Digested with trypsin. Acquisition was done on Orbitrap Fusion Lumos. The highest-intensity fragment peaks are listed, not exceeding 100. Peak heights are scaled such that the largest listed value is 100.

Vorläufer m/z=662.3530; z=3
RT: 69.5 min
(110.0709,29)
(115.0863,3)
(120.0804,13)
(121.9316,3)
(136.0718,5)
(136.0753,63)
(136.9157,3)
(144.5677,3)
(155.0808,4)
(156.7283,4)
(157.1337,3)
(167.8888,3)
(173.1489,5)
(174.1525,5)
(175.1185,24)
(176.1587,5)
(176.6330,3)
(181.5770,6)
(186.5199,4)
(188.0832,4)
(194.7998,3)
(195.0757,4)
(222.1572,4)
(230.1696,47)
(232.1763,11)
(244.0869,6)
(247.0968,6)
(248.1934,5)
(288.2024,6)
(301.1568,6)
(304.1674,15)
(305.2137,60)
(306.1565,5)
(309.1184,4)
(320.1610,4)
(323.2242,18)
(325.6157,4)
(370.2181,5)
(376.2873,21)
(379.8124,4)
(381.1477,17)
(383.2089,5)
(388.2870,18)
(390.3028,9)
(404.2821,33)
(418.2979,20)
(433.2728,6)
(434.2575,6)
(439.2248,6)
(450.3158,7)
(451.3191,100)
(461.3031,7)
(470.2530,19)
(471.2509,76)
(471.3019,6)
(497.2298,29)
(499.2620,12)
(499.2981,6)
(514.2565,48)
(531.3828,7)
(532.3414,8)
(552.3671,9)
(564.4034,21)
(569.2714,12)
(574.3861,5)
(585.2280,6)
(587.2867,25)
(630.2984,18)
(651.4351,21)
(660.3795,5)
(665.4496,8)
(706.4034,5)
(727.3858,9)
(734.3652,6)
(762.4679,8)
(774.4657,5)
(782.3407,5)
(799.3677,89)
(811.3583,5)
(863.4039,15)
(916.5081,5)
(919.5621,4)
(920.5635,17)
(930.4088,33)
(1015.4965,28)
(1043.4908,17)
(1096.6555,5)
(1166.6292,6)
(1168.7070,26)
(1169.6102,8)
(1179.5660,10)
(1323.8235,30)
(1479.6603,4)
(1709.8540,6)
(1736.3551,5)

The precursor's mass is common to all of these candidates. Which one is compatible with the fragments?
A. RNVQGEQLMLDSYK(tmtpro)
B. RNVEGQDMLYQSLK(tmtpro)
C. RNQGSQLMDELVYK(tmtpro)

B.

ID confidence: 99%
Peaks accounted for: 451.3191 (y1) | 564.4034 (y2) | 651.4351 (y3) | 370.2181 (b3) | 499.2620 (b4) | 799.3677 (b7) | 930.4088 (b8) | 1043.4908 (b9) | 762.4679 (y4-NH3) | 782.3407 (b7-NH3) | 1015.4965 (a9) | 136.0753 (imm(Y)) | 305.2137 (cleaved tag)